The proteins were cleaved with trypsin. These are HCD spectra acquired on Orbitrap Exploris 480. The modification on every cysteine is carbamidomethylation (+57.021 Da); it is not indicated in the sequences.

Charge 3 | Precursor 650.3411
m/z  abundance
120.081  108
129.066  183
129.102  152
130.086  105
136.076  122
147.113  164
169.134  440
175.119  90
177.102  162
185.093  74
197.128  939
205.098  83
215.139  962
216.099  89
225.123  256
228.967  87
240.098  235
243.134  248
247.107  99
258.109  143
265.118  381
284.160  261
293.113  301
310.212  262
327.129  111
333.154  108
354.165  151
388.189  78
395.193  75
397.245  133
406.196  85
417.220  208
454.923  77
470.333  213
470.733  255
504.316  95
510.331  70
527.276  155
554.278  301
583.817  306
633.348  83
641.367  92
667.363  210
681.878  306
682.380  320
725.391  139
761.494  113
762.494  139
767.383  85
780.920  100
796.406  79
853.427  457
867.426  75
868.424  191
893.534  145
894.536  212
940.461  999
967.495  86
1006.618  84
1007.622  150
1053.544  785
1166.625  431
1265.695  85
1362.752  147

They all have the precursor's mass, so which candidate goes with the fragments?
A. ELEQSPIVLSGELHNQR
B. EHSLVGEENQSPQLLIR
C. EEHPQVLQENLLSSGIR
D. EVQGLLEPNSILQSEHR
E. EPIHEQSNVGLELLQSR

Result: A, ELEQSPIVLSGELHNQR. Matched b and y ions by option: 16 for A, 1 for B, 2 for C, 2 for D and 1 for E.

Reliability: 95%
Could also be: ELEQSPVILSGELHNQR (5%)
Peak labels under the best match: 175.12 y1, 417.22 y3, 554.28 y4, 667.36 y5, 796.41 y6, 853.43 y7, 940.46 y8, 470.73 y8++, 1053.54 y9, 527.28 y9++, 1265.70 y11, 633.35 y11++, 1362.75 y12, 681.88 y12++, 725.39 y13++, 243.13 b2, 225.12 b2-H2O, 354.17 b3-H2O, 215.14 a2, 185.09 int. SP, 216.10 int. QS, 240.10 int. EQ-H2O, 258.11 int. EQ, 310.21 int. PIV, 397.25 int. SPIV, 510.33 int. PIVLS, 682.38 y12++ isotope